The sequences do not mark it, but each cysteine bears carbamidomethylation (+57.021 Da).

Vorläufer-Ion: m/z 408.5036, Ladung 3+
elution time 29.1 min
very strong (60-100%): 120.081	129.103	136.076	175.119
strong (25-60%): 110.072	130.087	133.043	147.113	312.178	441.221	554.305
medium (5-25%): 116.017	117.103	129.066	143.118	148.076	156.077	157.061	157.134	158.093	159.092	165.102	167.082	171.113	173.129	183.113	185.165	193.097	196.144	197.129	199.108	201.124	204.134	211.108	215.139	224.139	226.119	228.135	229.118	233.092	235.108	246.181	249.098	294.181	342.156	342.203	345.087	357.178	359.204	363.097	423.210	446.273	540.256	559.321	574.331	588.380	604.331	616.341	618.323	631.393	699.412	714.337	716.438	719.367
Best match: CSDFCIEHR
Conf.: 0.99
Mods: only the fixed ones
Molecular formula: C49H74N16O17S2
Monoisotopic mass: 1222.4859 Da
Mass error: +2.5 ppm
Explained intensity: 30%
Explained peaks:
  175.12 y1
  312.18 y2
  441.22 y3
  554.31 y4
  714.34 y5
  363.10 b3
  158.09 y1-NH3
  423.21 y3-H2O
  345.09 b3-H2O
  133.04 a1
  110.07 Imm-H
  120.08 Imm-F

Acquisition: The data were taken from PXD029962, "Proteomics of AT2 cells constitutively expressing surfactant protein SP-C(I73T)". The biological material was derived from Mus musculus. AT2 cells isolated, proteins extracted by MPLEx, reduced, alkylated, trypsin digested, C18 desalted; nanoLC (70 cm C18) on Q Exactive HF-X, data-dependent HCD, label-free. Sample conditions: strain: C57BL/6J; material: isolated lung alveolar type 2 cells; genotype: wild type (WT/CreERT). Protease: trypsin. Fragmentation: HCD.